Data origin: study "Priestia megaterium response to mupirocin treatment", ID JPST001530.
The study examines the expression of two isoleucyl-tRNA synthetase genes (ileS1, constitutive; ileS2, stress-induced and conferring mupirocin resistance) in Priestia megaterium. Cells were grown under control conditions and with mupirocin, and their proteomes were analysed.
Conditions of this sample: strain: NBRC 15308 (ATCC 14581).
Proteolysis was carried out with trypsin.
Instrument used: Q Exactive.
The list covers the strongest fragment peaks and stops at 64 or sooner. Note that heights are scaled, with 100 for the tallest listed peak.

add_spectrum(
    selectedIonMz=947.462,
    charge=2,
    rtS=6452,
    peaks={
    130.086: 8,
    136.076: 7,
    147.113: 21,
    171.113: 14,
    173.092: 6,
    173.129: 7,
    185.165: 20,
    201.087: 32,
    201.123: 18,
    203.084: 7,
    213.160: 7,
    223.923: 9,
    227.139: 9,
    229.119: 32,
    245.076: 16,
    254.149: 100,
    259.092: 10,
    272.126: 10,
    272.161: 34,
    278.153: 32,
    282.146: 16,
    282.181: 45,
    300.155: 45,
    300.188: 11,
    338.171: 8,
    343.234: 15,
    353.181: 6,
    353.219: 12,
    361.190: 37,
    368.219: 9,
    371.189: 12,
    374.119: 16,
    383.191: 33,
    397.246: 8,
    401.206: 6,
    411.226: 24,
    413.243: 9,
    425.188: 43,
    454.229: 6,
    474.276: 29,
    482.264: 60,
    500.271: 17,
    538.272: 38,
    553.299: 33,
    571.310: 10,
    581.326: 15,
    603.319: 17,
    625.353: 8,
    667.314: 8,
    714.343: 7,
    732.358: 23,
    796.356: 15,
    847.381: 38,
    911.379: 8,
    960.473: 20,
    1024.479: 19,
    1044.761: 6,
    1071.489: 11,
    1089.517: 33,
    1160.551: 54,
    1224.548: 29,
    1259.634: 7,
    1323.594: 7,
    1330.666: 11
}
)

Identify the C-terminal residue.
K (lysine).

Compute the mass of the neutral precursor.
1892.909 Da, where the mass equals 2 times (m/z − 1.00728).

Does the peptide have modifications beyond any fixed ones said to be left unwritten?
Yes, it bears oxidation on M15.

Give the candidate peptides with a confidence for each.
ASLVEAVAELDEELM[Oxidation]MK (0.95)

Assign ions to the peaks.
- y1-NH3, 130.086
- y1, 147.113
- b3-H2O, 254.149
- b3, 272.161
- y2, 278.153
- internal-VEA-H2O, 282.146
- internal-VEA, 300.155
- b4-H2O, 353.219
- y3-CH4SO, 361.190
- internal-EAVA, 371.189
- internal-DEE, 374.119
- y3, 425.188
- y4-CH4SO, 474.276
- b5-H2O, 482.264
- b5, 500.271
- y4, 538.272
- b6-H2O, 553.299
- b6, 571.310
- y5-CH4SO, 603.319
- y5, 667.314
- y6-CH4SO, 732.358
- y6, 796.356
- y7-CH4SO, 847.381
- y7, 911.379
- y8-CH4SO, 960.473
- y9-CH4SO, 1089.517
- y10-CH4SO, 1160.551
- y10, 1224.548